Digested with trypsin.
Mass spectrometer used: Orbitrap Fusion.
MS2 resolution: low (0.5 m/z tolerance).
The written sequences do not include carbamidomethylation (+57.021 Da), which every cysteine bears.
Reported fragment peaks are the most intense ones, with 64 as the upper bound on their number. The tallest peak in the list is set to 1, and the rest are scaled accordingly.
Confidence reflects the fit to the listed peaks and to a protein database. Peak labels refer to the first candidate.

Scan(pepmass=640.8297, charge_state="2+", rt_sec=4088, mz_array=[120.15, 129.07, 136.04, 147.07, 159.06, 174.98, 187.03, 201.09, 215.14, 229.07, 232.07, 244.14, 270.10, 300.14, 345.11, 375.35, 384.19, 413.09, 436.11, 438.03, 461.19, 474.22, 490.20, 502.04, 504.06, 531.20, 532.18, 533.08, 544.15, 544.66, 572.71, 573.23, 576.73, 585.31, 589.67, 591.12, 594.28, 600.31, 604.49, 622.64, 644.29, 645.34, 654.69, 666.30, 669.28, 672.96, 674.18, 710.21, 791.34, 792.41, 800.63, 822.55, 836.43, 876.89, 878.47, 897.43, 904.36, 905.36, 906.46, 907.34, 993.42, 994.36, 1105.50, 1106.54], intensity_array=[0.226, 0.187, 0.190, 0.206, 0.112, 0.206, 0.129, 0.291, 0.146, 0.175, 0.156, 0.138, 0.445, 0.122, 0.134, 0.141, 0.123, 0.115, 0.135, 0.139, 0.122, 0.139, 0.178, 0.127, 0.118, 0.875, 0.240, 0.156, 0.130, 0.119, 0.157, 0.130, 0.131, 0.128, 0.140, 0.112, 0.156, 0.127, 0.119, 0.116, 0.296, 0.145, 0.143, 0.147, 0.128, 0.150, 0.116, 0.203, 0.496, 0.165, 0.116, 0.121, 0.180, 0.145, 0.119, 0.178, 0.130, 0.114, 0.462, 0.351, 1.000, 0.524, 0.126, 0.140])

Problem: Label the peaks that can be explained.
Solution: 232.07 -> y2, 345.11 -> y3, 474.22 -> y4, 531.20 -> y5, 644.29 -> y6, 791.34 -> y7, 906.46 -> y8, 993.42 -> y9, 1106.54 -> y10, 490.20 -> b5, 270.10 -> b3-H2O, 147.07 -> a2, 174.98 -> b2 or y1, 120.15 -> immonium F, 532.18 -> y5 isotope, 645.34 -> y6 isotope, 792.41 -> y7 isotope, 994.36 -> y9 isotope

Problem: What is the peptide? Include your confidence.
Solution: SSLSDFLGEIGR, probability 99%

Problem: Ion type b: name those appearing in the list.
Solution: b5.

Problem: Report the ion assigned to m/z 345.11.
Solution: m/z 345.11 is due to y3, that is, the last 3 residues (IGR), charge 1+.

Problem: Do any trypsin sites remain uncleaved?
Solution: No site was missed.

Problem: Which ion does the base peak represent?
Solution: The signal at m/z 993.42 is annotated y9: the last 9 residues (SDFLGEIGR), charge 1+.